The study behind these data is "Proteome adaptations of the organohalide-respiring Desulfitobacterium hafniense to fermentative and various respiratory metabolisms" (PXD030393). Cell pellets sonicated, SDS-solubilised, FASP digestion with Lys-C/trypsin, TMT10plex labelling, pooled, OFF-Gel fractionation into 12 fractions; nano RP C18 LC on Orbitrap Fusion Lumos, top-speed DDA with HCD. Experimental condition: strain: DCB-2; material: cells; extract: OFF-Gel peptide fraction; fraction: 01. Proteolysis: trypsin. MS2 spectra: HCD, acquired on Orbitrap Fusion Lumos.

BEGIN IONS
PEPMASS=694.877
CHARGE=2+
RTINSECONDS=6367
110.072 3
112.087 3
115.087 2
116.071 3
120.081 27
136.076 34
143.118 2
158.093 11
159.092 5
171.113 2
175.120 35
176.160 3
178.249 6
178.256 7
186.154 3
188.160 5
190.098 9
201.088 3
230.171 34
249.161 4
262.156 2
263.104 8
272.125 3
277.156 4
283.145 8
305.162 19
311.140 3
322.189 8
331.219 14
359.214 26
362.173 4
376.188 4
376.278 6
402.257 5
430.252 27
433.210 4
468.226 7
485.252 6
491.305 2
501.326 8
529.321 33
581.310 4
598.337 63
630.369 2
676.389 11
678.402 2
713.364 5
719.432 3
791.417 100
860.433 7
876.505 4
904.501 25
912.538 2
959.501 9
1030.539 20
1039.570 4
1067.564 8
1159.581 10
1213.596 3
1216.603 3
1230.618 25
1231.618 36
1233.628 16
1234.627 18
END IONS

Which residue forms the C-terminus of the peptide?
Arginine, R.

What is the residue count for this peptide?
Residues: 9.

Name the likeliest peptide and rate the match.
[TMT6plex]-EAVFDLYFR, almost certain, 99%

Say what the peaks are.
175.120 [y1]; 322.189 [y2]; 485.252 [y3]; 598.337 [y4]; 713.364 [y5]; 860.433 [y6]; 959.501 [y7]; 1030.539 [y8]; 359.214 [b1]; 430.252 [b2]; 529.321 [b3]; 676.389 [b4]; 791.417 [b5]; 904.501 [b6]; 1067.564 [b7]; 158.093 [y1-NH3]; 305.162 [y2-NH3]; 468.226 [y3-NH3]; 581.310 [y4-NH3]; 331.219 [a1]; 402.257 [a2]; 501.326 [a3]; 876.505 [a6]; 1039.570 [a7]; 143.118 [int. AV-CO]; 171.113 [int. AV]; 249.161 [int. LY-CO]; 263.104 [int. FD]; 277.156 [int. LY]; 283.145 [int. YF-CO]; 311.140 [int. YF]; 362.173 [int. VFD]; 376.188 [int. FDL]; 433.210 [int. AVFD]; 112.087 [imm(R-NH3)]; 120.081 [imm(F)]; 136.076 [imm(Y)]; 230.171 [cleaved tag]

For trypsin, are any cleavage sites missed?
Missed sites: 0.

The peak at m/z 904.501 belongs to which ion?
m/z 904.501, ion b6, the first 6 residues (EAVFDL), charge 1+.

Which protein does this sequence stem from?
Nicotinate phosphoribosyltransferase (Dhaf_0797, B8FWX4), residues 28 to 36.